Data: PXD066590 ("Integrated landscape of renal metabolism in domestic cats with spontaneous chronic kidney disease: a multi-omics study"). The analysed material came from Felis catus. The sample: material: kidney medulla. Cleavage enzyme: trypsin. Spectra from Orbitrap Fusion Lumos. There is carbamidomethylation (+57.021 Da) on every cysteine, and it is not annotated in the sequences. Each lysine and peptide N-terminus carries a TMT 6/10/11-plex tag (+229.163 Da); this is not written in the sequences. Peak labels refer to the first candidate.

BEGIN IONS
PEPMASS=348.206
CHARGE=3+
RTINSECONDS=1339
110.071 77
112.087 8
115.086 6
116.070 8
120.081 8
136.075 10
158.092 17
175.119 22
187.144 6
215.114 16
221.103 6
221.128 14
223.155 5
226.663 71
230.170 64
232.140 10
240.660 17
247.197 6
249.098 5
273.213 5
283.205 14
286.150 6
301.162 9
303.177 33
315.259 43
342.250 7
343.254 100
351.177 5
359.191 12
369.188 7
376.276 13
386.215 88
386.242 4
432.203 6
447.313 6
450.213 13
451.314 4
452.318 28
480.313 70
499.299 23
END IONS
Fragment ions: y1 +R 175.119, y2 +G 232.140, y3 +A 303.177, y4 +M[+15.9949] 450.213, b1 +I 343.254, b2 +H 480.313, b2^2+ 240.660, y1-NH3 158.092, y2-NH3 215.114, y3-NH3 286.150, y4-CH4SO 386.215, y4-H2O 432.203, y5-CH4SO 499.299, a1 315.259, a2 452.318, imm(H) 110.071, imm(R-NH3) 112.087, whole tag 230.170
Suggested sequence: IHLM[+15.9949]AGR [0.99]
Modified residues: oxidation on M4; Chemical formula: C42[13C]4H80N13[15N]O11S; Cleavages seen: 6 of 6; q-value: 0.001; Source protein: Hydroxypyruvate isomerase (putative) (HYI, A0ABI8AF89); Protein's organism: Felis catus